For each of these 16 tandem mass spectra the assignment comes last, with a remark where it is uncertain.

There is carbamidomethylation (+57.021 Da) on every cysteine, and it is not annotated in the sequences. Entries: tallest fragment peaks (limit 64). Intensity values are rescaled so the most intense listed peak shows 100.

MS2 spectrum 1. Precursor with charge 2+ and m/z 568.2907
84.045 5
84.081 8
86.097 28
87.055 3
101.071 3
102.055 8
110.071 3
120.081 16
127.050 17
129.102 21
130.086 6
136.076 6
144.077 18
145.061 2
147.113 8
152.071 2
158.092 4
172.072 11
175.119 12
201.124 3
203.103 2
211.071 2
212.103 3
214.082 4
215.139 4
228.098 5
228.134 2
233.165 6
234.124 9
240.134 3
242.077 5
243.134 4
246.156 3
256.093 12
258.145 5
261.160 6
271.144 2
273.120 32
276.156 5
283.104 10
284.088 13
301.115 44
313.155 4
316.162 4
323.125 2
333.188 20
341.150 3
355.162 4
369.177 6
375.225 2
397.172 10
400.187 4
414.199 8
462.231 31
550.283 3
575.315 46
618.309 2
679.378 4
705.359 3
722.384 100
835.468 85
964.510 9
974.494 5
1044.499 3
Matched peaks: no ion series assigned
Proposed peptide: not identified

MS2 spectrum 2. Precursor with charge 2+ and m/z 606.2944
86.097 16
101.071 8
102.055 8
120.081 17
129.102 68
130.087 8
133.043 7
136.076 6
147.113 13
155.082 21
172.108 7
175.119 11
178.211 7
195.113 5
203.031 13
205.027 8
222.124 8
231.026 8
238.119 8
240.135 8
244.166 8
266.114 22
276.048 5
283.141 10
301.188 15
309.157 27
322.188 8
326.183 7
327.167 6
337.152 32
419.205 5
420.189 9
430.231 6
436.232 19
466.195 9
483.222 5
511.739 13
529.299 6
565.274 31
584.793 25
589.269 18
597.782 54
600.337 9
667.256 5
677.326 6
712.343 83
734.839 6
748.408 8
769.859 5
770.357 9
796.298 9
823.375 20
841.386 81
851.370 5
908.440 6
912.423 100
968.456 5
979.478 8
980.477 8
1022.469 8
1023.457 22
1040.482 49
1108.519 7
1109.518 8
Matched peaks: no ion series assigned
Proposed peptide: none found

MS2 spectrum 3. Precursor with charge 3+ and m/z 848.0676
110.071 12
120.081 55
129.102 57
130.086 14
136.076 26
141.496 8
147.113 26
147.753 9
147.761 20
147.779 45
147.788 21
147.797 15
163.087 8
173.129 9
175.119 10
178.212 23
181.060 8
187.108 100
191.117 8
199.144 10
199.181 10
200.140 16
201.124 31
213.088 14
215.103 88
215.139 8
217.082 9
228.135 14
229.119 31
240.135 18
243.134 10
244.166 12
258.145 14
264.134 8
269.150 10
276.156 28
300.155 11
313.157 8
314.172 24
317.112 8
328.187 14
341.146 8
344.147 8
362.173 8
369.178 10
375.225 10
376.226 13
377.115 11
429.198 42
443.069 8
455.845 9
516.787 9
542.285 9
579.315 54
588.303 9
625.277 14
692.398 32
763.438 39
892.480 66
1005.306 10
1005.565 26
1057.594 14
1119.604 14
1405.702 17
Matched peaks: 147.113 (y1) | 276.156 (y2) | 375.225 (y3) | 579.315 (y5) | 692.398 (y6) | 763.438 (y7) | 892.480 (y8) | 1005.565 (y9) | 1119.604 (y10) | 1405.702 (y13) | 215.103 (b2) | 314.172 (b3) | 429.198 (b4) | 542.285 (b5) | 129.102 (y1-H2O) | 130.086 (y1-NH3) | 258.145 (y2-H2O) | 187.108 (a2) | 199.144 (int VV) | 200.140 (int NL-CO) | 201.124 (int DI-CO) | 215.139 (int LE-CO) | 228.135 (int NL) | 229.119 (int DI) | 243.134 (int LE) | 300.155 (int DIA) | 328.187 (int VDI) | 377.115 (int DNM(ox)) | 120.081 (imm F)
Proposed peptide: DVVDIAFDNM(ox)DGNNLEALGFVEK selected as M+1
Confidence: confident
Other contenders: none
Modified residues: oxidation on M10 | Elemental formula: C110H169N27O40S | Explained intensity: 66%

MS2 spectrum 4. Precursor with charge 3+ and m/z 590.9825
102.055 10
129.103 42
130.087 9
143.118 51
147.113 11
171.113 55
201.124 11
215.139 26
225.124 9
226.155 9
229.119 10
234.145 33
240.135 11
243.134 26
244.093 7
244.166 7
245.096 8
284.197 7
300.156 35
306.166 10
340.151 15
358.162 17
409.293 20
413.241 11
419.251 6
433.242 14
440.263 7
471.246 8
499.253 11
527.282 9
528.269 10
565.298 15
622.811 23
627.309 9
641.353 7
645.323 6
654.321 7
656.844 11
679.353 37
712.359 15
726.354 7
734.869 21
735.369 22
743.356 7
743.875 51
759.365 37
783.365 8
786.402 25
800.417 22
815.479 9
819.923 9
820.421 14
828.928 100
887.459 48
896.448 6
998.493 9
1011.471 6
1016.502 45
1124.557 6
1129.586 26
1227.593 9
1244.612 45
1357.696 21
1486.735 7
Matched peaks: no ion series assigned
Proposed peptide: unidentified

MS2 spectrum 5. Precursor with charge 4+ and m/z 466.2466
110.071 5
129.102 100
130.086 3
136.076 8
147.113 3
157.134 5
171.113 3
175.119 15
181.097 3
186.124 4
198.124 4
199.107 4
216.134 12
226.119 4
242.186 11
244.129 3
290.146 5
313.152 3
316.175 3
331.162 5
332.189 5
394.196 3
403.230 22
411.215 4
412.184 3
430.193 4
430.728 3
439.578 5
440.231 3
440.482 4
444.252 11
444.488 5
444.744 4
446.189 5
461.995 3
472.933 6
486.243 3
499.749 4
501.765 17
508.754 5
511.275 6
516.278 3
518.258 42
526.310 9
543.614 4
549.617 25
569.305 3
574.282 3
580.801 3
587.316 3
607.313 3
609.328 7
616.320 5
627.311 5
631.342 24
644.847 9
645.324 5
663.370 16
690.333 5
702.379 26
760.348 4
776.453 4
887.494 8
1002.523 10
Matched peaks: no ion series assigned
Proposed peptide: not identified

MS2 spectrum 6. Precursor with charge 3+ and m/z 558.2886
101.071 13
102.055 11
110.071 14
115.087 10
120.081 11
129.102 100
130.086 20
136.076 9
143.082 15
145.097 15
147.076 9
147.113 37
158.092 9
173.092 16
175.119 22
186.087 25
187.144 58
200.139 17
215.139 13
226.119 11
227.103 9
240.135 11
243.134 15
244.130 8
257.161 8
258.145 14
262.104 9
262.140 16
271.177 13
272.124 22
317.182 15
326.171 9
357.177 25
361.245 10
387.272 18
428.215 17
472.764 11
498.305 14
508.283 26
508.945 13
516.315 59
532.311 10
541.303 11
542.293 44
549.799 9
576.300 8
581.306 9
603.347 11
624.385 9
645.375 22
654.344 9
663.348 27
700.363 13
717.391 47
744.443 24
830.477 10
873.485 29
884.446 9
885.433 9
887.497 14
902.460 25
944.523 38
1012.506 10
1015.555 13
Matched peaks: no ion series assigned
Proposed peptide: unassigned

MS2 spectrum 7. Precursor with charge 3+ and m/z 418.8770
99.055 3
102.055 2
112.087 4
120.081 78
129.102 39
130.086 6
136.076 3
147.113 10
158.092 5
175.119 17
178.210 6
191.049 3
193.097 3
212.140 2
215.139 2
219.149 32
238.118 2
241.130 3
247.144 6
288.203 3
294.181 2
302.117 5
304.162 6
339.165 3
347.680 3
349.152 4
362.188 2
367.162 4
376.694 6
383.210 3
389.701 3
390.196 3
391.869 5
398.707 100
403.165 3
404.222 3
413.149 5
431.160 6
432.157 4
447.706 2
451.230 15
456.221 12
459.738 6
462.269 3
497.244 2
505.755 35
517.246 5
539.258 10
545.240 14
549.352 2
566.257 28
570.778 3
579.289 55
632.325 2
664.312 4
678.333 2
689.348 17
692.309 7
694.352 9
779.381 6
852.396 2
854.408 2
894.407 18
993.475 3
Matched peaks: 175.119 (y1) | 304.162 (y2) | 451.230 (y3) | 566.257 (y4) | 694.352 (y5) | 347.680 (y5++) | 404.222 (y6++) | 158.092 (y1-NH3) | 339.165 (y5-NH3++) | 459.738 (y7-H2O++) | 102.055 (imm E) | 112.087 (imm R-NH3) | 120.081 (imm F)
Proposed peptide: (ac)-M(ox)KEIKDFER selected as M+1
Confidence: probable
Other contenders: none
Modified residues: acetylation on the N-terminus and oxidation on M1 | Elemental formula: C54H88N14O18S | Explained intensity: 27%

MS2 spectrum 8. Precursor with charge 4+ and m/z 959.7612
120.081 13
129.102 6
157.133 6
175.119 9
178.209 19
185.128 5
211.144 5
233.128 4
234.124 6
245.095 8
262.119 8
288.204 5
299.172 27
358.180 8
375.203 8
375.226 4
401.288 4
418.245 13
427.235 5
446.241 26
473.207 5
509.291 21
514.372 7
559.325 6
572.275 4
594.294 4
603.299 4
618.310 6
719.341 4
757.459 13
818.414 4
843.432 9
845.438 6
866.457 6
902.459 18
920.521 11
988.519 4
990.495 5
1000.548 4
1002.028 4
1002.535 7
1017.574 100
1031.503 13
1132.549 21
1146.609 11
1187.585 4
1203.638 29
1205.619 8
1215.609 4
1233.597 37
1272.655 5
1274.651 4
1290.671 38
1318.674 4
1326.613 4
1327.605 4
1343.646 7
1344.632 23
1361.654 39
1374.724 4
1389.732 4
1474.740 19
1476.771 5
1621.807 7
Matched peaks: 175.119 (y1) | 288.204 (y2) | 401.288 (y3) | 514.372 (y4) | 757.459 (y6) | 920.521 (y7) | 1017.574 (y8) | 509.291 (y8++) | 1146.609 (y9) | 1203.638 (y10) | 1290.671 (y11) | 1389.732 (y12) | 1476.771 (y13) | 843.432 (b8) | 990.495 (b9) | 1318.674 (b12) | 1002.028 (b18++) | 1000.548 (y8-NH3) | 1272.655 (y11-H2O) | 1187.585 (b11-H2O) | 211.144 (int LP) | 234.124 (int FN-CO) | 245.095 (int PM(ox)) | 262.119 (int FN) | 358.180 (int LPM(ox)) | 473.207 (int PM(ox)ID) | 572.275 (int PM(ox)IDV) | 719.341 (int PM(ox)IDVF) | 120.081 (imm F) | 1002.535 (b18++ isotope)
Proposed peptide: TGLPM(ox)IDVFNTLVESQKLPIFSVSGEPYNELLIR
Confidence: confident
Other contenders: none
Modified residues: oxidation on M5 | Elemental formula: C175H279N41O53S | Precursor error: +1.0 ppm | Explained intensity: 49%

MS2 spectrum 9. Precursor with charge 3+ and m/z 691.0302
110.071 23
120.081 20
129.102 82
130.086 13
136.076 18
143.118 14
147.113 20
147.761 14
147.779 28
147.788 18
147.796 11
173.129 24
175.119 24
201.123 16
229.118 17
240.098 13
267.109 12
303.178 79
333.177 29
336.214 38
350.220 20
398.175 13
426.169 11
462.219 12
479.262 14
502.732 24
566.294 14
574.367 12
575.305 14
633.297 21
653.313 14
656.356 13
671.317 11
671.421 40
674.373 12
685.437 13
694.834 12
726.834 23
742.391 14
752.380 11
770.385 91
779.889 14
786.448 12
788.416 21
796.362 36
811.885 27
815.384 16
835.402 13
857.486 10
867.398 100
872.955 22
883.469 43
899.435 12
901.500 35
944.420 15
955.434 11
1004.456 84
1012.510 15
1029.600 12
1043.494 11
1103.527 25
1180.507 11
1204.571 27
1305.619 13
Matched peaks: no ion series assigned
Proposed peptide: unknown

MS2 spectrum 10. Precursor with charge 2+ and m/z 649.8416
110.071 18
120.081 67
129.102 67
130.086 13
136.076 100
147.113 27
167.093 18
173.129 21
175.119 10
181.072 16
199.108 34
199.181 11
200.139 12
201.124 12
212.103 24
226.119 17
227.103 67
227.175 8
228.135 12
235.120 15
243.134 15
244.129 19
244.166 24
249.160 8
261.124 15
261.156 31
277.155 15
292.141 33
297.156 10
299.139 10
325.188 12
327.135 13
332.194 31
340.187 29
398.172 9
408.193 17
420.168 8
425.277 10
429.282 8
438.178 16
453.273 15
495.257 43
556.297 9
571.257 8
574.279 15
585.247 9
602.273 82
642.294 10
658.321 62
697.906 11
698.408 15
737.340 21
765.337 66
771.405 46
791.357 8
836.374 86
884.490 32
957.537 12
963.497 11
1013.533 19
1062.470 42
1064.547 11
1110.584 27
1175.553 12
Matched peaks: 147.113 (y1) | 261.156 (y2) | 658.321 (y5) | 771.405 (y6) | 884.490 (y7) | 1013.533 (y8) | 129.102 (y1-H2O) | 130.086 (y1-NH3) | 244.129 (y2-NH3) | 398.172 (int SFY) | 120.081 (imm F) | 136.076 (imm Y)
Proposed peptide: (ac)-KDEILSFYNK
Confidence: probable
Other contenders: none
Modified residues: acetylation on the N-terminus | Elemental formula: C60H91N13O19 | Precursor error: +10.2 ppm | Explained intensity: 31%

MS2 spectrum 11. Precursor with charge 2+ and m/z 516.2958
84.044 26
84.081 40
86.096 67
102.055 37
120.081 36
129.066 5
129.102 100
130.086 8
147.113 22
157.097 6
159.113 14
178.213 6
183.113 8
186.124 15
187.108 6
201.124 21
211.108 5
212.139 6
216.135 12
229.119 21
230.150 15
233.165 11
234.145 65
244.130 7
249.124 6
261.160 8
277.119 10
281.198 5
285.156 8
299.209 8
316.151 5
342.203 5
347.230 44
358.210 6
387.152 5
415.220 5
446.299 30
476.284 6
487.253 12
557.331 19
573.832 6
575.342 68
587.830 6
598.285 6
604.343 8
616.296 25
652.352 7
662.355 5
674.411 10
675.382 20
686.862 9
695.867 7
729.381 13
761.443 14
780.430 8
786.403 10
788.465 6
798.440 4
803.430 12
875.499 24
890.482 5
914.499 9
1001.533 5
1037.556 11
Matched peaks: 147.113 (y1) | 234.145 (y2) | 347.230 (y3) | 446.299 (y4) | 798.440 (b7) | 129.102 (y1-H2O) | 130.086 (y1-NH3) | 216.135 (y2-H2O) | 780.430 (b7-H2O) | 84.081 (imm K-NH3) | 86.096 (imm L/I) | 120.081 (imm F)
Proposed peptide: (ac)-PFIN(deam)AVLSK
Confidence: probable
Other contenders: none
Modified residues: acetylation on the N-terminus and deamidation on N4 | Elemental formula: C49H78N10O14 | Precursor error: +6.9 ppm | Explained intensity: 42%

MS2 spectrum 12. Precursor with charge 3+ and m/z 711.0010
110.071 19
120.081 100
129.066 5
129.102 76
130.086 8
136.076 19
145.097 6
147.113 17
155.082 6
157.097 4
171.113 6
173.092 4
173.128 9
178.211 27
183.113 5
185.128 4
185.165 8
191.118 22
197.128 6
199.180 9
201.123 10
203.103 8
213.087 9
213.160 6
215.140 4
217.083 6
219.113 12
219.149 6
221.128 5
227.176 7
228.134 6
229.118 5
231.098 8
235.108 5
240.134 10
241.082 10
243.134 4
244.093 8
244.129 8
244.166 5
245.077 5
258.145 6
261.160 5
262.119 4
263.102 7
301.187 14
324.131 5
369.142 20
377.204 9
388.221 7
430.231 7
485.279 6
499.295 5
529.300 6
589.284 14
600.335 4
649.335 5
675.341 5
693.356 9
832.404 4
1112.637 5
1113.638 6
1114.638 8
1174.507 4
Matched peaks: no ion series assigned
Proposed peptide: unidentified

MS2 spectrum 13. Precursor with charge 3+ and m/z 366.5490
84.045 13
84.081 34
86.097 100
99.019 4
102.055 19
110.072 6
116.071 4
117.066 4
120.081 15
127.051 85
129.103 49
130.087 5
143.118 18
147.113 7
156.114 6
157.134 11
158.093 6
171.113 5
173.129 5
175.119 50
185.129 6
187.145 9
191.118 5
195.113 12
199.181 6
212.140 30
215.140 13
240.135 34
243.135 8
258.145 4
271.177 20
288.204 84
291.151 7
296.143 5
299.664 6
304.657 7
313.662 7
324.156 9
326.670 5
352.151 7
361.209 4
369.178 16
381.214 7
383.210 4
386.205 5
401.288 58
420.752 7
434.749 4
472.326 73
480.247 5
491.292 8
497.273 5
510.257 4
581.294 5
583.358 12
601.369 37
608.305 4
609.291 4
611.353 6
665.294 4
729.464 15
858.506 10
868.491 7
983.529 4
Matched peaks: 175.119 (y1) | 288.204 (y2) | 401.288 (y3) | 472.326 (y4) | 171.113 (b1) | 313.662 (b5++) | 158.093 (y1-NH3) | 271.177 (y2-NH3) | 608.305 (b5-H2O) | 609.291 (b5-NH3) | 304.657 (b5-H2O++) | 143.118 (a1) | 258.145 (a2) | 157.134 (int AI-CO) | 185.129 (int AI) | 84.081 (imm K-NH3) | 86.097 (imm L/I)
Proposed peptide: (ac)-KN(deam)KDPAILR
Confidence: confident
Other contenders: none
Modified residues: acetylation on the N-terminus and deamidation on N2 | Elemental formula: C48H84N14O15 | Precursor error: +1.0 ppm | Explained intensity: 47%

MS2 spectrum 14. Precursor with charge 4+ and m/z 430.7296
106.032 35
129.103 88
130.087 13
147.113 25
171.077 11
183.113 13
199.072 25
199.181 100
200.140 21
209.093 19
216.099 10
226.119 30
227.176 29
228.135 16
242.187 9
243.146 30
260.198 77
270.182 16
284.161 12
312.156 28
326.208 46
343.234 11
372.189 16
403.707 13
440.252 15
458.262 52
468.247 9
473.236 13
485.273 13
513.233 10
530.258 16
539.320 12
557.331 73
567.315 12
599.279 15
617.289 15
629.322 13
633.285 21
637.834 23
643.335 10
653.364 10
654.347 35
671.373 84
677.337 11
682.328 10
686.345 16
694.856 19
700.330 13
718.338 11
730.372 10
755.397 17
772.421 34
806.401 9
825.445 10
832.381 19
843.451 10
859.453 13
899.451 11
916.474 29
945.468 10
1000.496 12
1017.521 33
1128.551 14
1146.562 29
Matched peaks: no ion series assigned
Proposed peptide: none found

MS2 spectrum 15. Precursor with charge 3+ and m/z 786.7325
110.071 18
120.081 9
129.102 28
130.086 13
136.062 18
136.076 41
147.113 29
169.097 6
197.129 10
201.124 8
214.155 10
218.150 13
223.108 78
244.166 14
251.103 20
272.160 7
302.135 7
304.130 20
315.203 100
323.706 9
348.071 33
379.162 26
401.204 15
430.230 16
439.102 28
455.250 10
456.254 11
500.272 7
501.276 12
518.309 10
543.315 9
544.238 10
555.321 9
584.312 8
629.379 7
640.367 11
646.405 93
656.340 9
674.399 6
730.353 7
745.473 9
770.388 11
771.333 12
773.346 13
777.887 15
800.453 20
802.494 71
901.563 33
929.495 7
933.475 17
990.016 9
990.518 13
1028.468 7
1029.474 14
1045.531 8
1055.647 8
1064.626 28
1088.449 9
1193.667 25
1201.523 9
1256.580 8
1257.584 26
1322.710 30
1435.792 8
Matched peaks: 147.113 (y1) | 646.405 (y5) | 323.706 (y5++) | 745.473 (y6) | 802.494 (y7) | 901.563 (y8) | 1064.626 (y9) | 1193.667 (y10) | 1322.710 (y11) | 1435.792 (y12) | 933.475 (y16++) | 990.016 (y17++) | 251.103 (b2) | 379.162 (b3) | 129.102 (y1-H2O) | 130.086 (y1-NH3) | 629.379 (y5-NH3) | 1045.531 (y18-NH3++) | 223.108 (a2) | 197.129 (int VP) | 201.124 (int IS) | 120.081 (imm F) | 136.076 (imm Y) | 990.518 (y17++ isotope)
Proposed peptide: SYQISNDNLEEYVGVPVFRK selected as M+1
Confidence: probable
Other contenders: none
Modified residues: none | Elemental formula: C106H161N27O34 | Explained intensity: 52%

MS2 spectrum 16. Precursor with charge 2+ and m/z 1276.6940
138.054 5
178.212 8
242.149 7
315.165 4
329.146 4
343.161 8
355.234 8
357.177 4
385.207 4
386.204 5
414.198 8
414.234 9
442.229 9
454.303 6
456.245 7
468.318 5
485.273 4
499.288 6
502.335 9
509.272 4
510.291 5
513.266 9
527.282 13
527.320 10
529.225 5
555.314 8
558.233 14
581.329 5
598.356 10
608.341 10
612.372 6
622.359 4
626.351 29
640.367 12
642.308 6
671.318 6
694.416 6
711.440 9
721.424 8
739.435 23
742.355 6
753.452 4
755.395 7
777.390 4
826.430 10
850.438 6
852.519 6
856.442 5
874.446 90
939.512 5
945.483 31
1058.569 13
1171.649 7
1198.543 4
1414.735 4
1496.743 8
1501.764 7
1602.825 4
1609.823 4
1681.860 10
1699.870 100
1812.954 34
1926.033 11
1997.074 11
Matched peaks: 502.335 (y5) | 777.390 (y7) | 874.446 (y8) | 945.483 (y9) | 1058.569 (y10) | 1171.649 (y11) | 1414.735 (y13) | 1501.764 (y14) | 1602.825 (y15) | 1699.870 (y16) | 850.438 (y16++) | 1812.954 (y17) | 1926.033 (y18) | 1997.074 (y19) | 385.207 (b4) | 442.229 (b5) | 555.314 (b6) | 626.351 (b7) | 739.435 (b8) | 852.519 (b9) | 856.442 (y8-H2O) | 1681.860 (y16-H2O) | 608.341 (b7-H2O) | 721.424 (b8-H2O) | 414.234 (a5) | 527.320 (a6) | 598.356 (a7) | 711.440 (a8) | 242.149 (int GIA) | 329.146 (int VGDG) | 343.161 (int GDGI) | 355.234 (int GIAI) | 357.177 (int NEL) | 529.225 (int PTSNE) | 558.233 (int PCDGK) | 642.308 (int PTSNEL) | 671.318 (int PCDGKI)
Proposed peptide: IVGDGIAILPTSNELLAPCDGKIGK selected as M+1
Confidence: confident
Other contenders: none
Modified residues: only the fixed ones | Elemental formula: C112H191N29O36S | Explained intensity: 76%

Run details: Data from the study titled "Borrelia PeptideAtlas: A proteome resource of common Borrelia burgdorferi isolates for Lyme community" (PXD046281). The sample comes from Borreliella burgdorferi. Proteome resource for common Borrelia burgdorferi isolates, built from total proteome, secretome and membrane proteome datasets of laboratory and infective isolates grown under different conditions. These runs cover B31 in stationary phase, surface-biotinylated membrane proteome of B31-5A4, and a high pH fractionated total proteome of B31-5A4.